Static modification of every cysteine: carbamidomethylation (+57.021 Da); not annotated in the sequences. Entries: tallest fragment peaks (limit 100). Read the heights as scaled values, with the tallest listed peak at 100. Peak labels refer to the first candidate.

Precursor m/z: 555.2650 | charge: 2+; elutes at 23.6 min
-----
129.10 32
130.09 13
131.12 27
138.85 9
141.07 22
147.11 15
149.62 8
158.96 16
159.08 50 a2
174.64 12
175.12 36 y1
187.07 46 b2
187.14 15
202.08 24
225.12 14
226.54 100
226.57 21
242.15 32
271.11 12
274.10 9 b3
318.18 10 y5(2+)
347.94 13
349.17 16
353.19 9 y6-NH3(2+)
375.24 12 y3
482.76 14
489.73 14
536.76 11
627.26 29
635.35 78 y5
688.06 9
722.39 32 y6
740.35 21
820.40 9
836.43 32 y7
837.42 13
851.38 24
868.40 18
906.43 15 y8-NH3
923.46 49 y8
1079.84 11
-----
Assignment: GESNSPYSIR [confident, 99%]
Explained intensity: 40%; Measured neutral mass: 1108.515 Da

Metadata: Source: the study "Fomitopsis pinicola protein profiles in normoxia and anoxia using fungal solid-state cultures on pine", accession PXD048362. The sample analysed here came from Fomitopsis pinicola. Digestion of the proteins employed trypsin. Instrument = Orbitrap Exploris 480.